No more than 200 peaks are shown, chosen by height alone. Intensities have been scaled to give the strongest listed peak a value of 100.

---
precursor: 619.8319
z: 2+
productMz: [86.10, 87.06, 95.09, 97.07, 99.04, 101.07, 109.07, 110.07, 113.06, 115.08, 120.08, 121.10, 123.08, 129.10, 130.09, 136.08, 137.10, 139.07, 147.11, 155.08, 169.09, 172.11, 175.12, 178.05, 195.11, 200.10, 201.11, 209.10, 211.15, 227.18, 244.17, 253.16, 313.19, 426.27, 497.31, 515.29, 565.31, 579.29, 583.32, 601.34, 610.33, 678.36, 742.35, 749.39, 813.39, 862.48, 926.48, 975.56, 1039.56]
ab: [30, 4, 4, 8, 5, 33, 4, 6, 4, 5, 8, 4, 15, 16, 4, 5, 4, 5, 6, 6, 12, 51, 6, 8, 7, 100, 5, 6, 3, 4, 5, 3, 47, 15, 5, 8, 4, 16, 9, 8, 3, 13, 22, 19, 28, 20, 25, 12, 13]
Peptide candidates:
1. [Carbamidomethyl]-AAILAYGTM[Oxidation]VR (0.75)
Peak labels: 86.10 [immonium L/I], 101.07 [a1], 136.08 [immonium Y], 172.11 [a2], 175.12 [y1], 200.10 [b2], 201.11 [b2 13C], 227.18 [internal IL], 313.19 [b3], 426.27 [b4], 497.31 [b5], 515.29 [y5-CH4SO], 579.29 [y5], 678.36 [y6-CH4SO], 742.35 [y6], 749.39 [y7-CH4SO], 813.39 [y7], 862.48 [y8-CH4SO], 926.48 [y8], 975.56 [y9-CH4SO], 1039.56 [y9]

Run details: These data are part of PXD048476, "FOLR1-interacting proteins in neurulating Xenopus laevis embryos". The sample comes from Xenopus laevis. Digestion was done with trypsin. Source instrument: Q Exactive.